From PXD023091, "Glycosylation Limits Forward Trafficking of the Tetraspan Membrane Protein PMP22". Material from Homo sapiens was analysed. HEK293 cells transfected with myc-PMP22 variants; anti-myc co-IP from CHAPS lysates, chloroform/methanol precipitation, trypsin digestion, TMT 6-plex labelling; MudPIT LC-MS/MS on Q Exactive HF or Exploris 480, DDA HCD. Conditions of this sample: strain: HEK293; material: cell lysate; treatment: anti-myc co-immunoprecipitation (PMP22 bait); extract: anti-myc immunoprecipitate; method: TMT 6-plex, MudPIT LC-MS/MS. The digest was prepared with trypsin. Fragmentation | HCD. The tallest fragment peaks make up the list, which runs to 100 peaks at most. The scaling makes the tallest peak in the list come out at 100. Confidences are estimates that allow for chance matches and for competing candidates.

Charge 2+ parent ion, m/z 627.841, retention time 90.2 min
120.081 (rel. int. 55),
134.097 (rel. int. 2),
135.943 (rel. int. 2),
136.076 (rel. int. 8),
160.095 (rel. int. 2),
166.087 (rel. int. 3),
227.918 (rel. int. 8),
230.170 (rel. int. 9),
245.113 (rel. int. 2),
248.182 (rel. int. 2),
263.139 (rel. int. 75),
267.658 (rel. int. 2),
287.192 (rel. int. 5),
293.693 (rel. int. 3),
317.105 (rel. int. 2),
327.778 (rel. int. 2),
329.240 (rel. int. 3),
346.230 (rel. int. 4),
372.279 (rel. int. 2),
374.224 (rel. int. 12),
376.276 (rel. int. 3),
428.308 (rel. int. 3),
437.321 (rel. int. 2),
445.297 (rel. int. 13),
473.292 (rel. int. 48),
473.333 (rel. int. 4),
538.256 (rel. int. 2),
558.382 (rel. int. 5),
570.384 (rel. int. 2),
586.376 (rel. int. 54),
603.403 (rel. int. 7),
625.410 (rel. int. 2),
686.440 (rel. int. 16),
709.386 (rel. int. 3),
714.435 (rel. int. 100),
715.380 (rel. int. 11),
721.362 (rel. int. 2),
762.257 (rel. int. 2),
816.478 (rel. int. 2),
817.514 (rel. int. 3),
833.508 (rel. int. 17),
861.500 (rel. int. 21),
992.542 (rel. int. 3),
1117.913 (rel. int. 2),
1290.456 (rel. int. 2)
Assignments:
F immonium: 120.081
y1: 166.087
cleaved tag: 230.170
y2: 263.139
b1: 287.192
a2: 346.230
b2: 374.224
a3: 445.297
b3: 473.292
a4: 558.382
b4: 586.376
a5: 686.440
b5: 714.435
a6: 833.508
b6: 861.500
b7: 992.542
Likeliest peptide: [TMT6plex]-GSVLQFMPF
Conf.: confident, 99%
Not ruled out: none close
Elemental formula: C57[13C]4H92N11[15N]O14S; Calculated mass: 1253.6681 Da; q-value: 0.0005; Species: Homo sapiens; Stretches of unproven order: none